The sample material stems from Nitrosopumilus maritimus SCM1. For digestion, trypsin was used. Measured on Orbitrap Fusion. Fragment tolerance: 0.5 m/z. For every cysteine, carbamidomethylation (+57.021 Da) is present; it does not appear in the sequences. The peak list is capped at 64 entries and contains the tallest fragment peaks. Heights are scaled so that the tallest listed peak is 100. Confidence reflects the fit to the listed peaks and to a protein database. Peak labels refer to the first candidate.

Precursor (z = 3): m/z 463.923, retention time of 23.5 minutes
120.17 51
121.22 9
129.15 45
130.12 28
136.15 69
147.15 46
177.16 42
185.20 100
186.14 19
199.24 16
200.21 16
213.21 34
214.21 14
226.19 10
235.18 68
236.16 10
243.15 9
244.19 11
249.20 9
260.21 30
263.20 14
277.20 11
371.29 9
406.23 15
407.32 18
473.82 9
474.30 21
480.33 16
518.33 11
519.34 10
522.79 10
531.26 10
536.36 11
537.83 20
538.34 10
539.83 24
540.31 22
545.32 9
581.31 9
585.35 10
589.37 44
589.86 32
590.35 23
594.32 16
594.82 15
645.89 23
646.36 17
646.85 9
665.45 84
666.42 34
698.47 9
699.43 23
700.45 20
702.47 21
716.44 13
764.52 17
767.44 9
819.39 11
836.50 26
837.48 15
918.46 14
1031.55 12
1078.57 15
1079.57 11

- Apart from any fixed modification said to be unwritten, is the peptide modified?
  No, there is none to report.

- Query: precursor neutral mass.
  1388.747 Da, which is the difference m/z − 1.00728 multiplied by 3.

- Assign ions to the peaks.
  147.15 is y1 +K; 260.21 is y2 +L; 407.32 is y3 +F; 536.36 is y4 +E; 699.43 is y5 +Y; 836.50 is y6 +H; 1078.57 is y8 +NQ; 539.83 is y8++; 589.37 is y9++ +V; 645.89 is y10++ +L; 213.21 is b2 +VL; 129.15 is y1-H2O; 518.33 is y4-H2O; 185.20 is a2; 120.17 is Imm-F; 136.15 is Imm-Y; 837.48 is y6 13C; 1079.57 is y8 13C

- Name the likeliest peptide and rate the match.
  VLVNQHYEFLK
Chance of being right: 99%
Other possibilities: n/a

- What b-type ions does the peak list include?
  b2.

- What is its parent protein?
  DEAD/DEAH box helicase domain protein (Nmar_0944, A9A2C9), residues 70 to 80.